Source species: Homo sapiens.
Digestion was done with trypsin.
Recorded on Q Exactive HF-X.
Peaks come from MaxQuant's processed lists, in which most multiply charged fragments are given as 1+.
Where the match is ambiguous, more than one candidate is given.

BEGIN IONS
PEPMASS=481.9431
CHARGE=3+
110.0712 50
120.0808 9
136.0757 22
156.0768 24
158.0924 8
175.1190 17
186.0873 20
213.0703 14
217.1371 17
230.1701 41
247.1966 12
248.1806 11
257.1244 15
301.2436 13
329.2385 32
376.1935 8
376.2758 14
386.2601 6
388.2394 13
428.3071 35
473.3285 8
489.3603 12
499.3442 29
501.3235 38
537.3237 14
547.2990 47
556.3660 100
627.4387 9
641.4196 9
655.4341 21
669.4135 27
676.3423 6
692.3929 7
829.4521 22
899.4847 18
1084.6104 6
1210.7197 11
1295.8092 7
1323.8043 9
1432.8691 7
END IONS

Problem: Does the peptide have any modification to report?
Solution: Yes, as follows: a TMT 6/10/11-plex tag on the N-terminus.

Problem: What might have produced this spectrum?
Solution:
1. [TMT6plex]-GTLPAVEPFQR | very strong

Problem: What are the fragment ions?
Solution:
175.1190,y1+
547.2990,y4+
676.3423,y5+
388.2394,b2+
501.3235,b3+
669.4135,b5+
158.0924,y1-NH3+
473.3285,a3+
641.4196,a5+
120.0808,immonium F
230.1701,intact tag

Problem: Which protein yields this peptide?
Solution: DNA-directed RNA polymerases I and III subunit RPAC2 (POLR1D, P0DPB6), residues 88 to 98.

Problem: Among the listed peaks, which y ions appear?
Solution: y1, y4 and y5.